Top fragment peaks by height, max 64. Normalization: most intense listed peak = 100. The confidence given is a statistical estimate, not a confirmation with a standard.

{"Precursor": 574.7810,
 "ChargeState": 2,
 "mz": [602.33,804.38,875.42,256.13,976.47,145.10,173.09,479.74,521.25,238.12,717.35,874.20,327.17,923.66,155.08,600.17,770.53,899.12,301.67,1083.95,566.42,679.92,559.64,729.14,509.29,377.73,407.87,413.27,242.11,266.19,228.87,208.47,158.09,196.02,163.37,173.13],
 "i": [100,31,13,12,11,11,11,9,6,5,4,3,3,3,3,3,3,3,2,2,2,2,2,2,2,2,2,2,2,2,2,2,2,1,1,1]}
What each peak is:
y6 602.33
y8 804.38
y9 875.42
b3-H2O 256.13
y10 976.47
a2 145.10
b2 173.09
y10-H2O++ 479.74
y7 717.35
b4-H2O 327.17
b2-H2O 155.08
y6++ 301.67
y1-NH3 158.09
Best candidate: ATTASDPTGTAR, very likely
Formula: C45H77N15O20; Calculated monoisotopic mass: 1147.5469 Da; Intensity explained: 80%; Bond coverage: 5 of 11; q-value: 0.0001; From protein: von Willebrand factor A domain-containing protein 5B1 (Vwa5b1, A9Z1V5); Neutral mass: 1147.547 Da

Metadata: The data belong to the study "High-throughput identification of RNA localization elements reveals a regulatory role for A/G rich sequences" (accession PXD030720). Organism of origin: Mus musculus. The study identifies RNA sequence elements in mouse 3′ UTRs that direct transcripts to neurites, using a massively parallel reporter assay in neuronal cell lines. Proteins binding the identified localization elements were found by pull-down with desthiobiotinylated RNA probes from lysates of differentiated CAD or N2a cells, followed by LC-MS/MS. Sample details: material: RNA pull-down eluate from differentiated neuronal cell lysate; extract: desthiobiotinylated RNA affinity purification. For digestion, trypsin was used. Measured on Q Exactive HF. Fragments with a clear isotope pattern were recalculated as singly charged ions.